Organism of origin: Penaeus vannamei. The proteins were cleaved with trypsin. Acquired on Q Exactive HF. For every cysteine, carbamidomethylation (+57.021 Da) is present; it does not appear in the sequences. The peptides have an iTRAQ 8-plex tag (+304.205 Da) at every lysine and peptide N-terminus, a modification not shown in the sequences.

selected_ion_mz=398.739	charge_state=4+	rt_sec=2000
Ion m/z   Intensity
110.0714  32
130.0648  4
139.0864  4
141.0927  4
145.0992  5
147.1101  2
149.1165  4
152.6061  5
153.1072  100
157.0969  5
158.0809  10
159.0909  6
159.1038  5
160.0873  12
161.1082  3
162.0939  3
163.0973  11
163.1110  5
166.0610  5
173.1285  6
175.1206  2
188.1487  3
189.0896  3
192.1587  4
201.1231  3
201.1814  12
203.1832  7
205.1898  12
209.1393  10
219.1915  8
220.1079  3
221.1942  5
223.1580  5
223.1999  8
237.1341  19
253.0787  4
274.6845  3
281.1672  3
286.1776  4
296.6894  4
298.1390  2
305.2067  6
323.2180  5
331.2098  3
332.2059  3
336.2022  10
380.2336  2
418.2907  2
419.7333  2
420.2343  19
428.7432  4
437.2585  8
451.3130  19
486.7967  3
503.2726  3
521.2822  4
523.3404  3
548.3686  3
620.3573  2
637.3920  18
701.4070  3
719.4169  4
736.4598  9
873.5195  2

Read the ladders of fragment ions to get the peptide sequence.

For the precursor at m/z 398.739 in charge state 4+, the neutral mass is 1590.927 Da.

y-ion ladder, read starting at the C-terminus, from H2O plus a proton (19.018):
y1 451.3130: +432.2952 = K(+304.21)
y2 637.3920: +186.0790 = W
y3 736.4598: +99.0678 = V
y4 873.5195: +137.0597 = H
Taking the last y ion from MH+ leaves 718.41 = unidentified residues

b ions in order from the N-terminus, measured from a proton (1.007):
b1 420.2343: +419.2270 = D with the terminal +304.21
b2 521.2822: +101.0479 = T
b3 620.3573: +99.0751 = V
b4 719.4169: +99.0596 = V

Calculated mass 1590.934 Da; matched peptide DTVVHVWK.

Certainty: 99%
Ion assignments:
| m/z | ion |
|---|---|
| 110.0714 | H immonium |
| 159.0909 | W immonium |
| 336.2022 | internal-VVH |
| 419.7333 | b5-H2O++ |
| 420.2343 | b1 |
| 428.7432 | b5++ |
| 437.2585 | y4++ |
| 451.3130 | y1 |
| 486.7967 | y5++ |
| 503.2726 | b2-H2O |
| 521.2822 | b2 |
| 620.3573 | b3 |
| 637.3920 | y2 |
| 701.4070 | b4-H2O |
| 719.4169 | b4 |
| 736.4598 | y3 |
| 873.5195 | y4 |